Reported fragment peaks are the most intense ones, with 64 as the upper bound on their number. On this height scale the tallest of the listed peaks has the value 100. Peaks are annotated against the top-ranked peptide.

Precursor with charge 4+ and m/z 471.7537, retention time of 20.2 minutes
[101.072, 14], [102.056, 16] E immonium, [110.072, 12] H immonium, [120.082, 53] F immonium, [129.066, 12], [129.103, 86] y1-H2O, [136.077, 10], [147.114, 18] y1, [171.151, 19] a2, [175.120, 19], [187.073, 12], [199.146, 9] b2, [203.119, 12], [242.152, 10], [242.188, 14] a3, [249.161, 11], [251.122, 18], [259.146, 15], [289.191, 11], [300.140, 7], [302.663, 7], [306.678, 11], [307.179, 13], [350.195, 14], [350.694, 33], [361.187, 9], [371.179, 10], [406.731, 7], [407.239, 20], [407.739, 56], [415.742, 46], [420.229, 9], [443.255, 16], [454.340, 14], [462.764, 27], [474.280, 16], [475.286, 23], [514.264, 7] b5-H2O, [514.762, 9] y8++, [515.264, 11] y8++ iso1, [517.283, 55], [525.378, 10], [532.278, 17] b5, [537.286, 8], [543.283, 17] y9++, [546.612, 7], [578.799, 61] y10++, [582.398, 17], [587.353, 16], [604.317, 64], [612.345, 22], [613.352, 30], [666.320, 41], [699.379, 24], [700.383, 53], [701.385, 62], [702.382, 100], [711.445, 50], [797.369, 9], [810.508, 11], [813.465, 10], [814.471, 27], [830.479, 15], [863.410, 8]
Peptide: VVAFDPVAGPNTREHFK (probable)
Molecular formula: C86H130N24O24
Monoisotopic mass: 1882.9690 Da
Matched intensity: 24%
From protein: UDP-glucose 6-dehydrogenase (C3Y92_12650, A0A4P6I2H5)
Observed mass: 1882.986 Da
Another precursor seems to contribute: KLVIAGEVSPMAAK (3+, m/z 471.95): y4 420.229, b4 454.340, y5 517.283, b5 525.378, b6 582.398, y6 604.317, b7 711.445, b8 810.508

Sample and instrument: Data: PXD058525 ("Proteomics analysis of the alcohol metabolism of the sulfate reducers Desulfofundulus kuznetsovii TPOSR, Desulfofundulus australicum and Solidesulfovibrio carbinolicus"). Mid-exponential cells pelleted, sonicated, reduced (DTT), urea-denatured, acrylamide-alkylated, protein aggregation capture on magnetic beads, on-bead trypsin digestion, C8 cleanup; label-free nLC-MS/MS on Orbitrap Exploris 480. Experimental condition: material: cells; genotype: wild type; treatment: electron donor: ethanol; dose: 20 mM; medium: sulfate basal medium with cobalt and vitamin B12; time: mid-exponential phase. Digestion was done with trypsin. Spectra were recorded on Orbitrap Exploris 480 using HCD fragmentation.